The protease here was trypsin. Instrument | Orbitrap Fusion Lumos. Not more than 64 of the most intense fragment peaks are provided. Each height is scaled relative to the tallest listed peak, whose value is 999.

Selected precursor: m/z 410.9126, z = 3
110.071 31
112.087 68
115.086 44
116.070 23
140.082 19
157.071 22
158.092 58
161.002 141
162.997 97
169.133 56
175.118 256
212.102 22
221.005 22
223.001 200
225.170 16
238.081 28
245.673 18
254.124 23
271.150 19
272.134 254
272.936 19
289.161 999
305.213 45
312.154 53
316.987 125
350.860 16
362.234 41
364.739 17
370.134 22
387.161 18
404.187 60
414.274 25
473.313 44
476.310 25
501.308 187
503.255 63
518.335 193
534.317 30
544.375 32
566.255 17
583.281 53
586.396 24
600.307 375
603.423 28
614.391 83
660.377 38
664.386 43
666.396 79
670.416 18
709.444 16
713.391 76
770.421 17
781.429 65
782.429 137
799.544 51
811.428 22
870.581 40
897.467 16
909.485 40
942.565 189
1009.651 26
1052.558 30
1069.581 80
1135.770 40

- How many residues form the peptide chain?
  Residue count: 8.

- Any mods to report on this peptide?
  Yes, a TMTpro tag on the N-terminus and deamidation on N6.

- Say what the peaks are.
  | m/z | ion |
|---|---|
| 175.12 | y1 |
| 289.16 | y2 |
| 404.19 | y3 |
| 503.26 | y4 |
| 600.31 | y5 |
| 713.39 | y6 |
| 362.23 | b1 |
| 518.34 | b2 |
| 364.74 | b4(2+) |
| 414.27 | b5(2+) |
| 942.57 | b6 |
| 158.09 | y1-NH3 |
| 271.15 | y2-H2O |
| 272.13 | y2-NH3 |
| 387.16 | y3-NH3 |
| 583.28 | y5-NH3 |
| 501.31 | b2-NH3 |
| 614.39 | b3-NH3 |
| 603.42 | a3 |
| 312.15 | int. PVN(deam) |
| 112.09 | imm(R-NH3) |
| 305.21 | cleaved tag |

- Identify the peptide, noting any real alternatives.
  (tmtpro)-GRIPVN(deam)NR
Confidence in the match: secure, 99%
Close rivals: none close

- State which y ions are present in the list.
  y1, y2, y3, y4, y5 and y6.

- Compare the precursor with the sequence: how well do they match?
  -0.4 ppm, based on a calculated m/z of 410.9128.

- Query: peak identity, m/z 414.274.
  The signal at m/z 414.274 corresponds to b5(2+), namely the first 5 residues (GRIPV), charge 2+.

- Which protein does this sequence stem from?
  Dihydrolipoyl dehydrogenase, mitochondrial (Dld, O08749), residues 335 to 342.